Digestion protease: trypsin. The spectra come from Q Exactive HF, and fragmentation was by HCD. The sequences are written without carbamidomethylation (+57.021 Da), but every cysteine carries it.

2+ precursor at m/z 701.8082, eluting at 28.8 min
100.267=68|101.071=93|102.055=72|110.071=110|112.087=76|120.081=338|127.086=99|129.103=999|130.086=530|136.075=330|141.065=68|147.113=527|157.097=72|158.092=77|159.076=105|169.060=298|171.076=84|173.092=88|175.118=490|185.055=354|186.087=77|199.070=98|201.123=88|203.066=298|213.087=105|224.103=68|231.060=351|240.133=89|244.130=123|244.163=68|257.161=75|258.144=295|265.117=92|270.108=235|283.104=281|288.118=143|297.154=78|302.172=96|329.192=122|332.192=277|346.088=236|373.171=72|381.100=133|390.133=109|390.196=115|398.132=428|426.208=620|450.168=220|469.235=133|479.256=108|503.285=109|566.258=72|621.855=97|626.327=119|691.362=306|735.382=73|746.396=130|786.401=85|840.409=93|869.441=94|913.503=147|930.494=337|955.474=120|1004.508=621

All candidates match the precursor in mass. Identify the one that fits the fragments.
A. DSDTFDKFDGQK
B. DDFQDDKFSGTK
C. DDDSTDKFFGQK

Answer: C
The counts of b and y ions that match are 3 for A, 2 for B and 7 for C.

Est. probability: 99%
Assignments:
* 129.10 = y1-H2O
* 130.09 = y1-NH3
* 147.11 = y1
* 231.06 = b2
* 120.08 = imm F
* 203.07 = a2
* 258.14 = y2-NH3
* 332.19 = y3
* 346.09 = b3
* 626.33 = y5
* 479.26 = y4
* 869.44 = y7
* 101.07 = imm Q
* 257.16 = y2-H2O